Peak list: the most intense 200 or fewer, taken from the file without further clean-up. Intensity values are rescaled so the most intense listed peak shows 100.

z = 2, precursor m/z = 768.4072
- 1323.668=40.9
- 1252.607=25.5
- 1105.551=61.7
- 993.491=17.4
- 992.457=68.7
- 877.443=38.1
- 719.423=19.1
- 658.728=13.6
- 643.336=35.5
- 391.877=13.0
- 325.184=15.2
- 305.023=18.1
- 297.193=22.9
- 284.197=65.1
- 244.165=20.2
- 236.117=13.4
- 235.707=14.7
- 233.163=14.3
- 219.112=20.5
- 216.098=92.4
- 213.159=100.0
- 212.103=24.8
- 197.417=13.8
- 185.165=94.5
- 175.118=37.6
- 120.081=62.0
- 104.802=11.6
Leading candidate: VLAFIDSFPEIER
P(correct): 99%
Chemical formula: C72H110N16O21
Calculated mass: 1534.8031 Da
Precursor mass error: -2.1 ppm
Cleavages seen: 7 of 12
Source protein: Uncharacterized protein YlxP (ylxP, P32730)
Location: 72-84
Organism: Bacillus subtilis
Observed mass: 1534.800 Da
Peak assignments:
120.081 → imm F
175.118 → y1
185.165 → a2
213.159 → b2
219.112 → int. AF
284.197 → b3
643.336 → y5
877.443 → y7
992.457 → y8
1105.551 → y9
1252.607 → y10
1323.668 → y11

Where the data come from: The sample comes from Bacillus subtilis subsp. subtilis str. 168. Sample details: strain: 168. The proteins underwent trypsin digestion. Recorded on Q Exactive.